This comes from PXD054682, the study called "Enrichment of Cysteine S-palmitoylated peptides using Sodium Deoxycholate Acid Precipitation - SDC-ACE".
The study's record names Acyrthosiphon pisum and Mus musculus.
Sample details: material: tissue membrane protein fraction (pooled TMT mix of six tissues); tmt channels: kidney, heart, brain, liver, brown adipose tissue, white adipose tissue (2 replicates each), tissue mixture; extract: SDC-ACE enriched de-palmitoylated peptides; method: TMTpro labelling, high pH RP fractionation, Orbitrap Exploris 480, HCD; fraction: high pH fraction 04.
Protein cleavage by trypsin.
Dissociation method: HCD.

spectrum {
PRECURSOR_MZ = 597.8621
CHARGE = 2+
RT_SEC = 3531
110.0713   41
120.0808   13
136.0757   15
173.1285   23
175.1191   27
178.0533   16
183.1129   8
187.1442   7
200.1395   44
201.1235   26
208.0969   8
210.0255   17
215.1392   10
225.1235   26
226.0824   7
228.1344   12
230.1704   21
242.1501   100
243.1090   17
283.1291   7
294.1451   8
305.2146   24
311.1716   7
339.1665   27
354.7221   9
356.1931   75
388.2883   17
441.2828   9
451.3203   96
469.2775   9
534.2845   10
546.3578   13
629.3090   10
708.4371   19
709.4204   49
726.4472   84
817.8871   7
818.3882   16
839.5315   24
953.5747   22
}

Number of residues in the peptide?
The peptide has 7 residues.

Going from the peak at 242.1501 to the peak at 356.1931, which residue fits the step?
Here the gap is 114.0430, a match for asparagine (N) with its residue mass of 114.0429.

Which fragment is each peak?
imm F (120.0808) | NI-CO internal (200.1395) | b_2-NH3+ (225.1235) | NI internal (228.1344) | b_2+ (242.1501) | QN internal (243.1090) | intact tag (305.2146) | b_3-NH3+ (339.1665) | b_3+ (356.1931) | a_4+ (441.2828) | y_1+ (451.3203) | b_4+ (469.2775) | y_3-H2O+ (708.4371) | y_3-NH3+ (709.4204) | y_3+ (726.4472) | y_4+ (839.5315) | y_5+ (953.5747)

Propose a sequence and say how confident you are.
LQNIQFK[TMTpro]
How sure: 95%
Other possibilities: n/a

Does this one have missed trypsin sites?
It has none.

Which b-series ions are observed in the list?
b2, b3 and b4.

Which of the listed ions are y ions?
y1, y3, y4 and y5.

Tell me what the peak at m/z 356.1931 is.
mz=356.1931; ion=b_3+; description=the first 3 residues (LQN), charge 1+